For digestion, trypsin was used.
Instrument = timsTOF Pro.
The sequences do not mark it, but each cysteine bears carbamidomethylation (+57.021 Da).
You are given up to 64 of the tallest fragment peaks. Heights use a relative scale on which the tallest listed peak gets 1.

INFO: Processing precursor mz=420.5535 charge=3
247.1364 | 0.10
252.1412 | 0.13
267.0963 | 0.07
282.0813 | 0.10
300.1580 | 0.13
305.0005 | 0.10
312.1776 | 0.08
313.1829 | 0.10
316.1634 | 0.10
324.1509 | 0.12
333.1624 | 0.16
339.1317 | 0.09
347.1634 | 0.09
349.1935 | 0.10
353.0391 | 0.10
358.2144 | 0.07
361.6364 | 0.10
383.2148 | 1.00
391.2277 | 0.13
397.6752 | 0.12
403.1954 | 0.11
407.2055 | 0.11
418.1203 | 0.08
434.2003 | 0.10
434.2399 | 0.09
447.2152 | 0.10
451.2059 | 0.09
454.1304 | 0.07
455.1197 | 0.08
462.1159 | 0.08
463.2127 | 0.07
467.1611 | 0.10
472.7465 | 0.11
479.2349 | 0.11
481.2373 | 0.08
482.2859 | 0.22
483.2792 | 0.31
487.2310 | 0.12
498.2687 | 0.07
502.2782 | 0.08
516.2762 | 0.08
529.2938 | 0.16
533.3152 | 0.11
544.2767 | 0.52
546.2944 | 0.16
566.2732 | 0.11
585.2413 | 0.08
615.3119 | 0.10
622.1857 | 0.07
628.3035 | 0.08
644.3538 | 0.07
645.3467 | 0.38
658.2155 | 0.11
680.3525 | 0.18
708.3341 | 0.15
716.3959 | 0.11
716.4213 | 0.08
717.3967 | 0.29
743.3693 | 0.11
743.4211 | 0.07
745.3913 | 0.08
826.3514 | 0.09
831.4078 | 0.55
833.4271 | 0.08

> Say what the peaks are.
| m/z | ion |
|---|---|
| 300.1580 | int IDA |
| 312.1776 | y2 |
| 316.1634 | b3 |
| 358.2144 | int PFI |
| 383.2148 | y3 |
| 407.2055 | y7-H2O++ |
| 472.7465 | y8++ |
| 482.2859 | y4 |
| 544.2767 | b5 |
| 546.2944 | y9++ |
| 615.3119 | b6 |
| 645.3467 | y5 |
| 716.3959 | y6 |
| 831.4078 | y7 |

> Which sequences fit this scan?
APFIDAYVAHR
Match confidence: almost certain, 99%

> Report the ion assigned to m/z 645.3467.
The ion at m/z 645.3467 is y5, corresponding to the last 5 residues (YVAHR), charge 1+.

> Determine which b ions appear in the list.
b3, b5 and b6.